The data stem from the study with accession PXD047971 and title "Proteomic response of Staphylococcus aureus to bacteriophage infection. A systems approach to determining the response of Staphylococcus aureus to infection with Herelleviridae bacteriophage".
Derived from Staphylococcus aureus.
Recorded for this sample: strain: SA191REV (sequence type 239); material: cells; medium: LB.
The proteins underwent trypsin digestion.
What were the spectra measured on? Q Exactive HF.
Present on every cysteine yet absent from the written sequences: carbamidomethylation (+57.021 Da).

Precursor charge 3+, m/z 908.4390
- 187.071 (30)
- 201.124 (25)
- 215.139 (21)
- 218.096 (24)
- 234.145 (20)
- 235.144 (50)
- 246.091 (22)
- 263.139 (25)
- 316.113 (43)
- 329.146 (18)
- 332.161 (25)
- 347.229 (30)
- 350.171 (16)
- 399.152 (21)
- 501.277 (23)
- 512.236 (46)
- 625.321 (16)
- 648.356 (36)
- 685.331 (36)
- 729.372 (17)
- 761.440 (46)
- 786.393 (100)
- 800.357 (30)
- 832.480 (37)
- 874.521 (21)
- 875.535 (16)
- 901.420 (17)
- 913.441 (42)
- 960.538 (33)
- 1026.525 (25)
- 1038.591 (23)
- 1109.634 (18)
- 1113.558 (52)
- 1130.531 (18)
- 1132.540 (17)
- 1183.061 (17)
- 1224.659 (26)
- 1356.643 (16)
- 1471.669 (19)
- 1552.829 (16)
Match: NMITGAAQMDGGILVVSAADGPMPQTR with a sodium ion in place of a proton (+21.982 Da) (unlocalised) (40%)
What each peak is:
- 187.071 (30) <unknown>
- 201.124 (25) <unknown>
- 215.139 (21) <unknown>
- 218.096 (24) <a2>
- 234.145 (20) <unknown>
- 235.144 (50) <unknown>
- 246.091 (22) <b2>
- 263.139 (25) <unknown>
- 316.113 (43) <unknown>
- 329.146 (18) <unknown>
- 332.161 (25) <unknown>
- 347.229 (30) <unknown>
- 350.171 (16) <unknown>
- 399.152 (21) <unknown>
- 501.277 (23) <y4>
- 512.236 (46) <unknown>
- 625.321 (16) <unknown>
- 648.356 (36) <unknown>
- 685.331 (36) <unknown>
- 729.372 (17) <y6>
- 761.440 (46) <unknown>
- 786.393 (100) <y7>
- 800.357 (30) <unknown>
- 832.480 (37) <unknown>
- 874.521 (21) <unknown>
- 875.535 (16) <unknown>
- 901.420 (17) <y8>
- 913.441 (42) <unknown>
- 960.538 (33) <unknown>
- 1026.525 (25) <unknown>
- 1038.591 (23) <unknown>
- 1109.634 (18) <unknown>
- 1113.558 (52) <unknown>
- 1130.531 (18) <y11>
- 1132.540 (17) <y23 2+>
- 1183.061 (17) <y24 2+>
- 1224.659 (26) <unknown>
- 1356.643 (16) <unknown>
- 1471.669 (19) <unknown>
- 1552.829 (16) <unknown>